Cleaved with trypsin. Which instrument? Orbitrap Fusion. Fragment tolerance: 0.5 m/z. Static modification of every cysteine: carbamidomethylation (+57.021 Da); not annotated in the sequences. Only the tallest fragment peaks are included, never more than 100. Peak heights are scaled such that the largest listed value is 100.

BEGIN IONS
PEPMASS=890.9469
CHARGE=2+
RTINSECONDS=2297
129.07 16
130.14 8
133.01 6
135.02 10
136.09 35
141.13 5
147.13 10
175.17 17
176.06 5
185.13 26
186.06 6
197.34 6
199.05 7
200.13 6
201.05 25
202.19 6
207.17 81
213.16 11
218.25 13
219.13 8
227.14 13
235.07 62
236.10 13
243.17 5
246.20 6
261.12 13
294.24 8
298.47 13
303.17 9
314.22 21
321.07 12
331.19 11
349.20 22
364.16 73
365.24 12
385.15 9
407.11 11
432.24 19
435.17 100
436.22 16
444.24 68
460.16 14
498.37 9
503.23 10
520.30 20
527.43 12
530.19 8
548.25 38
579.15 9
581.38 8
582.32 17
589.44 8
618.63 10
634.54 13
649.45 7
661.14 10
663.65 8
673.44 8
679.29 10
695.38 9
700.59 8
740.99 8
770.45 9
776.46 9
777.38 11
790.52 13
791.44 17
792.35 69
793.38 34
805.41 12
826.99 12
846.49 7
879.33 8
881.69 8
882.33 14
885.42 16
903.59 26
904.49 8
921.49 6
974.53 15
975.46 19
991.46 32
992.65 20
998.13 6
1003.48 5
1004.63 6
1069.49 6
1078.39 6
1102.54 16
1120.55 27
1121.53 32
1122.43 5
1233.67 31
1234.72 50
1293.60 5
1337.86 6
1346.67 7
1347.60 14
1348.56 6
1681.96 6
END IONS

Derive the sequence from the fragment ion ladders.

The precursor is at m/z 890.9469, its charge is 2+, and its neutral mass is 1779.879 Da.

y series | from C-terminus | start H2O + H+ (19.018):
y1 147.13: +128.11 = K/Q
y2 218.25: +71.12 = A
y4 444.24: +225.99 = tentatively E + P, or L/I + L/I, order unknown
y5 581.38: +137.14 = H
y6 695.38: +114.00 = N
y7 792.35: +96.97 = P
y9 991.46: +199.11 = tentatively A + K/Q, order unknown
y10 1120.55: +129.09 = E
y11 1233.67: +113.12 = L/I
y12 1346.67: +113.00 = L/I
From the last y ion to the whole peptide (MH+): 434.22 = unidentified residues

With a proton (1.007) as the starting point, the b ladder from the N-terminus reads:
b2 235.07: +234.06 = tentatively A + Y, or F + S, or H + P, or M(+15.99) + S, order unknown
b3 364.16: +129.09 = E
b4 435.17: +71.01 = A
b5 548.25: +113.08 = L/I
b7 790.52: +242.27 = tentatively E + L/I, or K/Q + N, order unknown

Together the steps give (234.06 Da)EALLE(199.11 Da)PNH(225.99 Da)A(K/Q), with each open stretch written as its mass. I and L are not distinguished.

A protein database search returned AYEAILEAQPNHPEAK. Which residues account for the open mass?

234.06 = AY (calculated 234.100)
199.11 = AQ (calculated 199.096)
225.99 = PE (calculated 226.095)
Peptide mass: 1779.879 Da (calculated).

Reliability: almost certain, 99%
Annotated peaks: 147.13 is y_1 +K, 218.25 is y_2 +A, 444.24 is y_4 +PE, 581.38 is y_5 +H, 695.38 is y_6 +N, 792.35 is y_7 +P, 991.46 is y_9 +AQ, 1120.55 is y_10 +E, 1233.67 is y_11 +L, 1346.67 is y_12 +I, 235.07 is b_2 +AY, 364.16 is b_3 +E, 435.17 is b_4 +A, 548.25 is b_5 +I, 790.52 is b_7 +LE, 129.07 is y_1-H2O, 201.05 is y_2-NH3, 1102.54 is y_10-H2O, 846.49 is y_15-H2O²⁺, 530.19 is b_5-H2O, 1069.49 is b_10-NH3, 207.17 is a_2, 407.11 is a_4, 520.30 is a_5, 136.09 is immonium Y, 365.24 is b_3 13C, 436.22 is b_4 13C, 793.38 is y_7 13C, 992.65 is y_9 13C